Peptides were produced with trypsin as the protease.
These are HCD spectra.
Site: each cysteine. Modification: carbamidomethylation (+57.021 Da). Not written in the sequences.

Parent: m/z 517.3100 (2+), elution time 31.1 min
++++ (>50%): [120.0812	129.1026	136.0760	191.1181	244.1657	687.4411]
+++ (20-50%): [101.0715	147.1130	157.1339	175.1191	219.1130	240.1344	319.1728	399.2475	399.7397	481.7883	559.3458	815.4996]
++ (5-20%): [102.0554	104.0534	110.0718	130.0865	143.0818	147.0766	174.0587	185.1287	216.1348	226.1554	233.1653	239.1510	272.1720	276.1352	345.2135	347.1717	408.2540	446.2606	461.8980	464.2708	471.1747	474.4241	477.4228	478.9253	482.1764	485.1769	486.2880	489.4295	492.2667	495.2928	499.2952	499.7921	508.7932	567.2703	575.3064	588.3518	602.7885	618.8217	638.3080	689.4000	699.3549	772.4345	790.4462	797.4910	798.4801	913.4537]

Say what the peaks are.
101.0715 [imm Q]; 120.0812 [imm F]; 129.1026 [y1-H2O]; 130.0865 [y1-NH3]; 147.1130 [y1]; 191.1181 [a2]; 219.1130 [b2]; 226.1554 [y2-H2O]; 244.1657 [y2]; 276.1352 [FQ internal]; 319.1728 [a3]; 345.2135 [y3]; 347.1717 [b3]; 399.2475 [y7-H2O^2]; 399.7397 [y7-NH3^2]; 408.2540 [y7^2]; 446.2606 [y4]; 481.7883 [y8^2]; 508.7932 [prec-NH3^2]; 559.3458 [y5]; 588.3518 [b5]; 687.4411 [y6]; 689.4000 [b6]; 772.4345 [b7-H2O]; 790.4462 [b7]; 797.4910 [y7-H2O]; 798.4801 [y7-NH3]; 815.4996 [y7]

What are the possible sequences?
AFQKLTTPK - highly likely, 90%

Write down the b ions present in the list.
b2, b3, b5, b6 and b7.